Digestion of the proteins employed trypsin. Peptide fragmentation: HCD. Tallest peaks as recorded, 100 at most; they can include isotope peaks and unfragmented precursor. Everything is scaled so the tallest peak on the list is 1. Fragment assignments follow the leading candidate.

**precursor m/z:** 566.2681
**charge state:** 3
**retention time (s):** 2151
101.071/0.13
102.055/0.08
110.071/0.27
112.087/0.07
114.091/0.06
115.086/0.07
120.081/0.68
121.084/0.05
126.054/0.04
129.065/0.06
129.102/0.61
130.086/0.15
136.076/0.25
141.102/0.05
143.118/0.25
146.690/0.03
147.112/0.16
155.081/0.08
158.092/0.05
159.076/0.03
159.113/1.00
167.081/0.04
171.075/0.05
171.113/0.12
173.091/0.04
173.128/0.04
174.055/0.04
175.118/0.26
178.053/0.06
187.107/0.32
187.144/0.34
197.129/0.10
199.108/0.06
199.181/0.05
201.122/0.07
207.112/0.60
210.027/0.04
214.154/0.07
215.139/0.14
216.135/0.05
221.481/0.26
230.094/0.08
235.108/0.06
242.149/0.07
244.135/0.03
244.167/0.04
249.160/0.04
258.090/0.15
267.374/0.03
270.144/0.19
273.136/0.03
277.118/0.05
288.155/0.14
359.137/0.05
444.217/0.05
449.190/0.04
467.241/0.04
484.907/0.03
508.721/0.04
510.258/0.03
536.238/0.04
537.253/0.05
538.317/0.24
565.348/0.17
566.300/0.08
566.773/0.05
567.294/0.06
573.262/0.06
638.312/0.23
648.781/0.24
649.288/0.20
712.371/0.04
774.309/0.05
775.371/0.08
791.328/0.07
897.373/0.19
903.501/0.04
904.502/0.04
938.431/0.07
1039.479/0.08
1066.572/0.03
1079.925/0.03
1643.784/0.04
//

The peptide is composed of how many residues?
Its length is 15 residues.

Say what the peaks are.
175.118,y1
638.312,y6
775.371,y7
938.431,y8
1039.479,y9
648.781,y11^2+
187.107,b2
288.155,b3
158.092,y1-17
270.144,b3-18
159.113,a2
359.137,int(PC[+57.0215]T)
110.071,immonium H
112.087,immonium R-17
136.076,immonium Y
649.288,y11^2+ isotope

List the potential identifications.
SVTLPC[+57.0215]TYHTSTSSR (very strong)

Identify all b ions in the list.
b2 and b3.

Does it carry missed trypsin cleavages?
None were missed.

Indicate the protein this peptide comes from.
Cell surface A33 antigen (GPA33, Q99795), residues 38 to 52.